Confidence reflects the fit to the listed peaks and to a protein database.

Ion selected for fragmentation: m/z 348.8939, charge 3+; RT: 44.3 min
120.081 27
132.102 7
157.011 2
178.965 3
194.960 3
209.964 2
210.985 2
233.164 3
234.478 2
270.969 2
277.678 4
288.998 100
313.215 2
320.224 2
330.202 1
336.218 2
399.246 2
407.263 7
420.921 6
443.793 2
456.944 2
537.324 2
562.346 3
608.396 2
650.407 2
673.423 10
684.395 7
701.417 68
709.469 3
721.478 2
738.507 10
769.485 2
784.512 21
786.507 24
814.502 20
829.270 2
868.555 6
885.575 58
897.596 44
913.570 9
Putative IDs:
* FLRQRLVL, almost certain, 98%
PTMs: none | Molecular formula: C49H85N15O10 | Theoretical neutral mass: 1043.6604 Da | Precursor error: -0.5 ppm | Taxon: Homo sapiens | Observed mass: 1043.660 Da
Marked peaks:
120.081 27 immonium F
132.102 7 y1
157.011 2 unassigned
178.965 3 unassigned
194.960 3 unassigned
209.964 2 unassigned
210.985 2 unassigned
233.164 3 a2
234.478 2 unassigned
270.969 2 unassigned
277.678 4 unassigned
288.998 100 unassigned
313.215 2 unassigned
320.224 2 unassigned
330.202 1 unassigned
336.218 2 unassigned
399.246 2 b3-H2O
407.263 7 unassigned
420.921 6 unassigned
443.793 2 unassigned
456.944 2 unassigned
537.324 2 unassigned
562.346 3 unassigned
608.396 2 unassigned
650.407 2 unassigned
673.423 10 a5
684.395 7 b5-NH3
701.417 68 b5
709.469 3 unassigned
721.478 2 unassigned
738.507 10 unassigned
769.485 2 unassigned
784.512 21 y6
786.507 24 a6
814.502 20 b6
829.270 2 unassigned
868.555 6 unassigned
885.575 58 a7
897.596 44 y7
913.570 9 b7

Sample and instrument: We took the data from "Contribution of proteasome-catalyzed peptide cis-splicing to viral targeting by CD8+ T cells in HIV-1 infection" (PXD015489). The sample under study is from Homo sapiens. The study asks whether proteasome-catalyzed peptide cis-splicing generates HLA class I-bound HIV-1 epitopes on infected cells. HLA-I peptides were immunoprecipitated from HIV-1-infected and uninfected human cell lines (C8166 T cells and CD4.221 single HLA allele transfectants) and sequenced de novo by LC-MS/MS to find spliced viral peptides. No digest: the peptides were measured without adding a protease. Spectrometer: Orbitrap Fusion Lumos.